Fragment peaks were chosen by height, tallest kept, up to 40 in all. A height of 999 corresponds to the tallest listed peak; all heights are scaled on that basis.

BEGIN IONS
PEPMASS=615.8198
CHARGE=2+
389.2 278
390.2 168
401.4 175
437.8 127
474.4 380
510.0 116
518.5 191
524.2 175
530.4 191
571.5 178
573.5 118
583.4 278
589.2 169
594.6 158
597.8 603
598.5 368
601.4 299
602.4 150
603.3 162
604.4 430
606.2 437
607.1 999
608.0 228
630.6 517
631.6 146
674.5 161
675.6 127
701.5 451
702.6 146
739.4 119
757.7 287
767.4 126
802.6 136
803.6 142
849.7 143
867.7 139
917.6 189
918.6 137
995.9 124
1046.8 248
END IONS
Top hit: AIESEAGVEVAR [secure, 99%]
Theoretical neutral mass: 1229.6252 Da | Error: -0.1 ppm | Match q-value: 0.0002 | From protein: Thioredoxin domain-containing protein (SELMODRAFT_175060, D8RRA3) | Position in protein: 66-77 | Species: Selaginella moellendorffii | Neutral mass: 1229.625 Da | Order not shown by the fragments: A1-I2, E9-R12
Ions assigned: [(474.4, "y4"), (573.5, "y5 +V"), (630.6, "y6 +G"), (701.5, "y7 +A"), (917.6, "y9 +SE"), (1046.8, "y10 +E"), (524.2, "y10++"), (401.4, "b4"), (530.4, "b5 +E"), (601.4, "b6 +A"), (757.7, "b8 +GV"), (583.4, "b6-H2O"), (607.1, "precursor-H2O++"), (602.4, "b6 M+1"), (631.6, "y6 M+1"), (702.6, "y7 M+1"), (918.6, "y9 M+1")]

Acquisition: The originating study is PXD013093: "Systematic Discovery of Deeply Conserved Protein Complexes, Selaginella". The material is from Selaginella moellendorffii. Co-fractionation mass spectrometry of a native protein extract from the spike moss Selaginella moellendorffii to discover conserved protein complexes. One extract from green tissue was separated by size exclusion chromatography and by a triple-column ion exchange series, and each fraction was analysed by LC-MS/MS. Sample conditions: run type: fraction series; material: green tissue; extract: native protein extract, size exclusion chromatography; fraction: SEC fraction 06. The digestion used trypsin. For these measurements the instrument was Orbitrap Fusion Lumos. MS2 resolution: low (0.5 m/z tolerance).